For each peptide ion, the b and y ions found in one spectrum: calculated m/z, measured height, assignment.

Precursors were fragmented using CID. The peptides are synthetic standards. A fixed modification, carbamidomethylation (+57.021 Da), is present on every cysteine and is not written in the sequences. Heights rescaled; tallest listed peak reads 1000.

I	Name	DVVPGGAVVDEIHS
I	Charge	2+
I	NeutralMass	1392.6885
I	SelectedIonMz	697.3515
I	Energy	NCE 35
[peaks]
215.103[21] b2
243.109[5] y2
314.171[49] b3
356.193[4] y3
411.224[2] b4
435.222[1] y8++
468.245[4] b5
485.235[8] y4
492.243[1] y10++
525.267[4] b6
540.770[1000] y11++
590.304[136] y12++
596.304[18] b7
600.262[22] y5
639.838[1] y13++
644.830[19] b13++
699.331[1] y6
794.441[14] b9
798.399[20] y7
869.436[7] y8
909.468[4] b10
926.458[10] y9
983.479[9] y10
1038.510[3] b11
1080.532[312] y11
1151.594[7] b12
1179.600[5] y12

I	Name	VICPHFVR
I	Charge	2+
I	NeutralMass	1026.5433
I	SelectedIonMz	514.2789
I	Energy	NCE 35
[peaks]
175.119[33] y1
213.160[119] b2
274.187[42] y2
279.661[262] y4++
304.155[5] b5++
328.187[32] y5++
373.190[365] b3
377.689[4] b6++
408.203[1000] y6++
421.256[71] y3
427.223[7] b7++
464.745[149] y7++
470.243[28] b4
558.315[78] y4
607.302[41] b5
655.367[964] y5
754.370[33] b6
815.398[611] y6
853.439[60] b7
928.482[8] y7

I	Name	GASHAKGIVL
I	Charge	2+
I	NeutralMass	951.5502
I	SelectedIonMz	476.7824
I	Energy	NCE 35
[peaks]
212.601[1] b5++
216.098[10] b3
231.170[108] y2
265.189[3] y5++
276.648[4] b6++
305.159[1] b7++
344.254[6] y3
353.157[42] b4
361.701[56] b8++
369.237[95] y7++
401.276[11] y4
411.235[1000] b9++
412.753[167] y8++
424.194[43] b5
448.272[22] y9++
529.371[25] y5
552.289[41] b6
600.408[68] y6
609.310[19] b7
722.394[222] b8
737.467[22] y7
821.463[99] b9
824.499[12] y8

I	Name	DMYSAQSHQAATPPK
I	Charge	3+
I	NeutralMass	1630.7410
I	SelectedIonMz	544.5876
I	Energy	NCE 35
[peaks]
147.113[1] y1
171.113[60] y3++
244.166[7] y2
247.075[109] b2
257.155[2] y5++
341.218[20] y3
356.703[3] y7++
410.138[49] b3
425.233[12] y8++
442.266[15] y4
460.682[7] b8++
497.170[26] b4
513.303[40] y5
524.711[47] b9++
560.230[14] b10++
568.207[96] b5
568.296[96] y11++
584.340[8] y6
595.748[28] b11++
611.812[352] y12++
646.272[15] b12++
693.344[1000] y13++
696.266[29] b6
712.399[8] y7
743.325[22] b14++
758.864[4] y14++
783.298[6] b7
849.458[2] y8
920.357[2] b8
936.490[1] y9
1048.415[1] b9
1064.548[1] y10
1119.452[1] b10
1190.490[1] b11
1291.537[1] b12

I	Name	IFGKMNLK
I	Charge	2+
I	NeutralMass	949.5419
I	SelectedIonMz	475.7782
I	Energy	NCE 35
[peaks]
147.113[24] y1
253.144[2] y4++
260.197[15] y2
261.160[127] b2
289.162[3] b5++
317.191[7] y5++
318.181[19] b3
345.702[102] y6++
374.240[23] y3
402.725[14] b7++
419.236[780] y7++
446.276[33] b4
505.280[116] y4
577.317[14] b5
633.375[39] y5
690.397[1000] y6
691.360[330] b6
804.444[107] b7
837.465[157] y7

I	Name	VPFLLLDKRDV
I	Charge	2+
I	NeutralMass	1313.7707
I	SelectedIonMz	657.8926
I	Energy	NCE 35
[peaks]
197.128[22] b2
233.113[11] y2
316.672[7] y5++
344.197[58] b3
373.214[19] y6++
389.214[38] y3
457.281[107] b4
486.298[72] y8++
517.309[628] y4
559.832[162] y9++
570.365[119] b5
599.353[477] b10++
608.358[1000] y10++
632.336[178] y5
683.449[47] b6
745.420[220] y6
798.476[250] b7
858.504[254] y7
926.571[27] b8
971.588[98] y8
1082.672[7] b9
1118.657[124] y9
1197.699[8] b10
1215.710[5] y10

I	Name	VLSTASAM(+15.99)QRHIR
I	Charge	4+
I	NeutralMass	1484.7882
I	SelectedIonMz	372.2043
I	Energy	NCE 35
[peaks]
142.425[10] y3+++
175.119[36] y1
194.459[1] y4+++
213.135[137] y3++
213.160[137] b2
237.145[4] y5+++
286.157[14] y6+++
288.203[30] y2
291.185[7] y4++
300.192[13] b3
338.847[44] y8+++
355.214[98] y5++
396.208[37] y10+++
400.205[19] b11+++
401.239[10] b4
425.262[1000] y3
428.732[34] y6++
437.899[35] b12+++
462.914[103] y12+++
464.251[72] y7++
472.277[168] b5
507.767[163] y8++
531.274[8] b10++
543.285[169] y9++
559.309[4] b6
581.363[1] y4
593.809[20] y10++
630.346[1] b7
637.325[2] y11++
656.346[3] b12++
777.381[1] b8
856.457[1] y6

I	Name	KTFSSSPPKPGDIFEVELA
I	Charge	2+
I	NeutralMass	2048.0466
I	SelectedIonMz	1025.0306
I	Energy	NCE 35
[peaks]
332.182[1] y3
377.218[9] b3
431.250[5] y4
464.250[14] b4
529.287[3] b10++
551.282[21] b5
560.293[4] y5
609.324[4] y11++
615.312[7] b12++
638.314[130] b6
671.854[6] b13++
706.377[23] y13++
707.361[13] y6
735.367[21] b7
745.388[20] b14++
793.409[14] y15++
809.909[128] b15++
820.445[18] y7
832.420[27] b8
836.925[20] y16++
859.443[294] b16++
910.459[42] y17++
923.965[632] b17++
935.472[7] y8
960.515[166] b9
980.507[1000] b18++
992.494[5] y9
1057.568[4] b10
1089.546[103] y10
1114.589[11] b11
1217.641[10] y11
1229.616[136] b12
1314.694[20] y12
1342.700[60] b13
1411.747[174] y13
1489.769[47] b14
1498.779[25] y14
1585.811[16] y15
1618.811[30] b15
1672.843[11] y16
1717.880[17] b16
1819.911[8] y17
1846.922[2] b17
1920.959[3] y18

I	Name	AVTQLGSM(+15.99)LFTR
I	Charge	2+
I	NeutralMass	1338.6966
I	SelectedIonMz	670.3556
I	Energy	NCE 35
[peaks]
272.160[21] b3
276.167[168] y2
400.219[50] b4
414.208[27] y7++
423.235[209] y3
513.303[340] b5
534.779[93] y9++
536.319[156] y4
570.325[92] b6
585.303[596] y10++
634.837[11] y11++
657.357[38] b7
683.354[76] y5
770.387[201] y6
804.392[82] b8
827.408[1000] y7
917.476[158] b9
940.492[262] y8
1064.544[207] b10
1068.551[55] y9
1165.592[87] b11
1169.598[35] y10

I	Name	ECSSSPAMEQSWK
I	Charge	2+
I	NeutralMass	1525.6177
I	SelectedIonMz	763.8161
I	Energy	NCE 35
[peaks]
290.081[34] b2
333.192[34] y2
377.113[17] b3
420.224[85] y3
440.205[2] y7++
464.145[6] b4
488.731[43] y8++
532.247[16] y9++
548.283[112] y4
551.177[37] b5
575.763[4] y10++
619.280[41] y11++
648.229[4] b6
677.325[213] y5
699.295[22] y12++
719.266[28] b7
808.366[129] y6
850.307[31] b8
879.403[37] y7
976.456[1000] y8
979.350[22] b9
1063.488[192] y9
1107.408[26] b10
1150.520[85] y10
1194.440[9] b11
1237.552[119] y11
1380.520[25] b12
1397.582[1] y12

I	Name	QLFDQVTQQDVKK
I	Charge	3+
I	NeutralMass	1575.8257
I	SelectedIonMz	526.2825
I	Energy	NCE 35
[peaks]
242.150[20] b2
245.155[7] y4++
275.208[13] y2
309.184[14] y5++
373.214[36] y6++
374.276[33] y3
389.218[3] b3
423.738[257] y7++
473.272[231] y8++
489.303[20] y4
504.245[42] b4
537.301[237] y9++
594.815[1000] y10++
617.362[38] y5
632.304[9] b5
668.349[919] y11++
715.867[44] b12++
724.891[14] y12++
731.372[17] b6
745.420[13] y6
832.420[12] b7
846.468[22] y7
945.536[1] y8
1073.595[2] y9
1302.632[2] b11